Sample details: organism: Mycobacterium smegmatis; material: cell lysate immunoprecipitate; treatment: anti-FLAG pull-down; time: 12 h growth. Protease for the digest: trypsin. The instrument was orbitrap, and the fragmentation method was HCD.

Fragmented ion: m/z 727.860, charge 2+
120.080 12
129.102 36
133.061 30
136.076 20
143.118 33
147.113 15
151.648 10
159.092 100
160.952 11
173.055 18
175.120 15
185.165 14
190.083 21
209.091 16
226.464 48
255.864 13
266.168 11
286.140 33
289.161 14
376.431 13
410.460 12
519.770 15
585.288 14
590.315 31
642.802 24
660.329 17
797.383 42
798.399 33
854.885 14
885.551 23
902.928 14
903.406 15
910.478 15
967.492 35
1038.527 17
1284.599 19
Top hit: AVDMAGLHELENR (confidence 0.90)
Molecular formula: C60H99N19O21S
Calculated monoisotopic mass: 1453.6984 Da
Explained intensity: 35%
Bond coverage: 9 of 12
Peaks accounted for: y1 175.120; y2 289.161; y5 660.329; y6 797.383; y7 910.478; y8 967.492; y9 1038.527; y9++ 519.770; y10++ 585.288; y11 1284.599; y11++ 642.802; b3 286.140; a2 143.118